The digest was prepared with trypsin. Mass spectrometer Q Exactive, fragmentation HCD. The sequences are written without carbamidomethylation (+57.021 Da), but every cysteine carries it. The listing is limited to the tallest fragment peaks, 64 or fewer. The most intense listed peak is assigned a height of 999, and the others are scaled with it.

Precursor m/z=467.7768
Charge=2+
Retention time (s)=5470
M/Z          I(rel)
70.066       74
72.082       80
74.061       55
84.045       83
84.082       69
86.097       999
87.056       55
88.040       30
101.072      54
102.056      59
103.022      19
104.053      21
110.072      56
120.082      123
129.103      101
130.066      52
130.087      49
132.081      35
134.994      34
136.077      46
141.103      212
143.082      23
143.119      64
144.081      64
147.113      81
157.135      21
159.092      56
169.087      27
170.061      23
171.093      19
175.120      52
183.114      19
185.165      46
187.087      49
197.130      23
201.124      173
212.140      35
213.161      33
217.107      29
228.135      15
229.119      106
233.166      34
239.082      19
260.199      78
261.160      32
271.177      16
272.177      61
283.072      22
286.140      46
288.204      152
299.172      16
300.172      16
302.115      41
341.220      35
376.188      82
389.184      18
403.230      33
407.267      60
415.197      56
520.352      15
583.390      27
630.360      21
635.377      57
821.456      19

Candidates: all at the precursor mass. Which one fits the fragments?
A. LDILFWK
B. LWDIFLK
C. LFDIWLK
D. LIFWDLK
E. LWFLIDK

LWDIFLK, labeled B. For the b and y ions, the match counts are 3 for A, 8 for B, 5 for C, 3 for D and 4 for E.

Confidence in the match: 99%
Annotated peaks:
147.113  y1
260.199  y2
407.267  y3
520.352  y4
635.377  y5
821.456  y6
300.172  b2
415.197  b3
129.103  y1-H2O
130.087  y1-NH3
272.177  a2
376.188  internal-DIF
84.082  imm(K-NH3)
86.097  imm(L/I)
88.040  imm(D)
120.082  imm(F)
159.092  imm(W)